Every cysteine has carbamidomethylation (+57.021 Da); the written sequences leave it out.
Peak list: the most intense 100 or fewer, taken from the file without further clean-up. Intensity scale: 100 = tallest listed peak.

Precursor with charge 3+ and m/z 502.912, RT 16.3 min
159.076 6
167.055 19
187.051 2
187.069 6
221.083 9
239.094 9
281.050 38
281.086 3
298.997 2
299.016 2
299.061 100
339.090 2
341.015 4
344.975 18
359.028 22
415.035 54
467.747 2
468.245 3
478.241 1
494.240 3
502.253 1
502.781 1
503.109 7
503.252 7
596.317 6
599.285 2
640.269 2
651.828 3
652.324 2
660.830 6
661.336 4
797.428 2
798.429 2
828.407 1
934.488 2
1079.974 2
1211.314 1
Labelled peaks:
a(2)	159.08
b(2)	187.07
y(8)^2	467.75
y(11)^2	596.32
y(12)-H2O^2	651.83
y(12)-H2O^2 M+1	652.32
y(7)	797.43
y(7) M+1	798.43
y(8)	934.49
First choice: GEESAVHHSQQGLK
Est. probability: 0.90
Cleavages seen: 4 of 13
Residues whose order the peaks leave open: G1-E2, S4-V6, H8-K14

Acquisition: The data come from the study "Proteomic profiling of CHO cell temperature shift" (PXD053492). Source species: Cricetulus griseus. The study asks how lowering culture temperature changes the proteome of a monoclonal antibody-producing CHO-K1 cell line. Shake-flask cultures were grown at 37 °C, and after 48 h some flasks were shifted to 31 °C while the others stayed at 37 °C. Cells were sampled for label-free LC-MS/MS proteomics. The sample: strain: CHO-K1 (monoclonal antibody producing); material: cells; medium: SFM-II; treatment: temperature shift to 31 °C. The digesting enzyme was trypsin. Setup: Orbitrap Eclipse, HCD.